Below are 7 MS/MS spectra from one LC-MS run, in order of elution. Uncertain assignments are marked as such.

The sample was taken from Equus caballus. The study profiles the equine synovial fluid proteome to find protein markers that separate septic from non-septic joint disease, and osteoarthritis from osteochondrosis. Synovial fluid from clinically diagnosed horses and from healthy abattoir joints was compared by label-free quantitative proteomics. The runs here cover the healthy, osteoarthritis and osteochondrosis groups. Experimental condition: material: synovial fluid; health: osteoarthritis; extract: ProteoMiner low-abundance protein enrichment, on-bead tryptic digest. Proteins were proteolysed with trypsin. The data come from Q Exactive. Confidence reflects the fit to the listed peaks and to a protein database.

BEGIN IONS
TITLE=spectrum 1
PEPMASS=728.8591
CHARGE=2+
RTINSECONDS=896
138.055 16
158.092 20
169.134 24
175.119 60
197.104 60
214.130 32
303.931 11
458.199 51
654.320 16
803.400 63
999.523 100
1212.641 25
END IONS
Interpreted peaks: 175.119 = y1+; 803.400 = y7+; 999.523 = y9+; 1212.641 = y11+; 458.199 = b4+; 654.320 = b6+; 158.092 = y1-NH3+; 214.130 = int. GR
Best candidate: EDGRPVPSSTQQR
Chance of being right: 90%
Close rivals: -

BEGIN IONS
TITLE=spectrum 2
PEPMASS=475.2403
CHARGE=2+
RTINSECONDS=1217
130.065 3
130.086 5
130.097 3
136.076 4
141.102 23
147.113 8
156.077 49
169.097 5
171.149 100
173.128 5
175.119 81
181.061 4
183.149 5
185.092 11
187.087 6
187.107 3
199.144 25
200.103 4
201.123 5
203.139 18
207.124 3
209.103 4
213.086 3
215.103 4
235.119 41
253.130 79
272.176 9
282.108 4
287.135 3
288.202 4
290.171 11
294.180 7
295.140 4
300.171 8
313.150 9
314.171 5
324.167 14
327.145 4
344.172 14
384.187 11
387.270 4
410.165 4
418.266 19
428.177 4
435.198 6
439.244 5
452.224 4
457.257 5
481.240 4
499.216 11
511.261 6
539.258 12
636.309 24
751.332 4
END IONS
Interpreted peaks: 156.077 = y1+; 253.130 = y2+; 324.167 = y3+; 452.224 = y4+; 539.258 = y5+; 636.309 = y6+; 751.332 = y7+; 199.144 = b2+; 314.171 = b3+; 235.119 = y2-H2O+; 435.198 = y4-NH3+; 171.149 = a2+; 141.102 = int. AP-CO; 169.097 = int. AP; 185.092 = int. PS; 187.107 = int. VD-CO; 200.103 = int. QA; 213.086 = int. DP; 215.103 = int. VD; 287.135 = int. SQA; 295.140 = int. PSQ-H2O; 313.150 = int. PSQ; 384.187 = int. PSQA; 428.177 = int. DPSQ; 481.240 = int. PSQAP
Best candidate: VVDPSQAPH
Chance of being right: 99%
Close rivals: -

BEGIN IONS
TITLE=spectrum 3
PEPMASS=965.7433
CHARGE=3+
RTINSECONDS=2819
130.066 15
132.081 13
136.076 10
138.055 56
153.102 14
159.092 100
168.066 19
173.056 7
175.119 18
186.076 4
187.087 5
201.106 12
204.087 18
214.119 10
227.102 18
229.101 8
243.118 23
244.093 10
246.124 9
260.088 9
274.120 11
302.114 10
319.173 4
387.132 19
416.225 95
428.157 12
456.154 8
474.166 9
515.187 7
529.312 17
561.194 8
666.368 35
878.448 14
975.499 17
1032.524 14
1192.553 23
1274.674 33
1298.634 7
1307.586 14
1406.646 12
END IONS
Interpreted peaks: 175.119 = y1+; 319.173 = y3+; 416.225 = y4+; 529.312 = y5+; 666.368 = y6+; 878.448 = y8+; 975.499 = y9+; 1032.524 = y10+; 1192.553 = y11+; 1307.586 = y12+; 1406.646 = y13+; 173.056 = b2+; 260.088 = b3+; 561.194 = b5+; 428.157 = b4-H2O+; 201.106 = int. PM-CO; 227.102 = int. PE; 229.101 = int. PM; 244.093 = int. DQ; 246.124 = int. SW-CO; 274.120 = int. SW; 302.114 = int. WD; 387.132 = int. PEC[Carbamidomethyl]; 474.166 = int. PEC[Carbamidomethyl]S; 159.092 = W immonium
Best candidate: DGSWDQPMPEC[Carbamidomethyl]SVVDC[Carbamidomethyl]GPPDHLPSGR
Chance of being right: 99%
Close rivals: -

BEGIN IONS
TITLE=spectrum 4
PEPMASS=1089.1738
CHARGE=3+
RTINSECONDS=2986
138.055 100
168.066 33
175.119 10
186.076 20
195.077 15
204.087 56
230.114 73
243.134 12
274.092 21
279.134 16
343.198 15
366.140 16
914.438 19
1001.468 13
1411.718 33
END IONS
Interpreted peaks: 175.119 = y1+; 914.438 = y8+; 1001.468 = y9+; 1411.718 = y13+; 230.114 = b2+; 343.198 = b3+
Best candidate: TQLEFMSEQC[Carbamidomethyl]AETNGKPLSLSPGSTSFYR
Chance of being right: 60%
Close rivals: anything else - 40%

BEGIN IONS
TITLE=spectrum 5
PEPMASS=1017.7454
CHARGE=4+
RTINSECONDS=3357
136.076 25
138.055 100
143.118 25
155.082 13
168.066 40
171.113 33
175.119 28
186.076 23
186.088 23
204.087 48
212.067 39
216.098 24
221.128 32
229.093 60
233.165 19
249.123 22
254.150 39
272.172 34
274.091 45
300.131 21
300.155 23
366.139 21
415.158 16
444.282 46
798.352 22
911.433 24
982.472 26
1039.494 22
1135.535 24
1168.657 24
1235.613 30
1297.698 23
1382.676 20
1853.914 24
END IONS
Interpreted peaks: 175.119 = y1+; 272.172 = y2+; 1168.657 = y9+; 1297.698 = y10+; 1853.914 = y15+; 229.093 = b2+; 300.131 = b3+; 415.158 = b4+; 798.352 = b7+; 911.433 = b8+; 982.472 = b9+; 1039.494 = b10+; 212.067 = b2-NH3+; 1135.535 = b11-NH3+; 1235.613 = b12-H2O+; 1382.676 = b13-H2O+; 143.118 = int. GL-CO; 171.113 = int. GL; 186.088 = int. NA; 216.098 = int. TN; 221.128 = int. TF-CO; 249.123 = int. TF
Best candidate: NNADVFHLAGLTFLTNANADDTPENDEPC[Carbamidomethyl]KEILRPR
Chance of being right: 90%
Close rivals: -

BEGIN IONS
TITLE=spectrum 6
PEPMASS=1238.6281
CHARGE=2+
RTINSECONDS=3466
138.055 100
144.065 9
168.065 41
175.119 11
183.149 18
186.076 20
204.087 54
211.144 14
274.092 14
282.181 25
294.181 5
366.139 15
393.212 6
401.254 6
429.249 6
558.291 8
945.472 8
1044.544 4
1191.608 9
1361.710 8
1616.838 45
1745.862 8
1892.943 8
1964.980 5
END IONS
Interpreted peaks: 175.119 = y1+; 945.472 = y10+; 1044.544 = y11+; 1191.608 = y12+; 1361.710 = y14+; 1616.838 = y17+; 1745.862 = y18+; 1892.943 = y19+; 558.291 = y5-NH3+; 282.181 = int. PLA; 429.249 = int. PLAF
Best candidate: SSQPLAFEPSAGIFVGNAGATGLER
Chance of being right: 90%
Close rivals: -

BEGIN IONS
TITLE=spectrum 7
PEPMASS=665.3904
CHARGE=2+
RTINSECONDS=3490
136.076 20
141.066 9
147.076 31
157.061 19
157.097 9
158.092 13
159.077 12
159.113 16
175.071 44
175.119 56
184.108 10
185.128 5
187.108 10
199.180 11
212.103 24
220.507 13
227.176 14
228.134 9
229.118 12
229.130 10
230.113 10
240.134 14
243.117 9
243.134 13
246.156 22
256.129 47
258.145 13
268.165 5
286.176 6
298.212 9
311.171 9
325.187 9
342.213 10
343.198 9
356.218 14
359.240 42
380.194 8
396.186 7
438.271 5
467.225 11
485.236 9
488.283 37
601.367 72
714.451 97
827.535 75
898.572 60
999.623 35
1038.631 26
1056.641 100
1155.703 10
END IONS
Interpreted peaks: 175.119 = y1+; 246.156 = y2+; 359.240 = y3+; 488.283 = y4+; 601.367 = y5+; 714.451 = y6+; 827.535 = y7+; 898.572 = y8+; 999.623 = y9+; 1056.641 = y10+; 1155.703 = y11+; 175.071 = b2+; 158.092 = y1-NH3+; 229.130 = y2-NH3+; 342.213 = y3-NH3+; 1038.631 = y10-H2O+; 157.061 = b2-H2O+; 256.129 = b3-H2O+; 485.236 = b6-H2O+; 147.076 = a2+; 141.066 = int. GT-H2O; 157.097 = int. VG; 159.077 = int. GT; 159.113 = int. SV-CO; 185.128 = int. AL; 187.108 = int. SV; 199.180 = int. LL-CO; 212.103 = int. GTA-H2O; 227.176 = int. LL; 230.113 = int. GTA; 240.134 = int. VGT-H2O; 243.134 = int. LE; 258.145 = int. VGT; 268.165 = int. TAL-H2O; 286.176 = int. TAL; 298.212 = int. ALL; 343.198 = int. GTAL; 356.218 = int. LLE
Best candidate: SSVGTALLLELAR
Chance of being right: 99%
Close rivals: -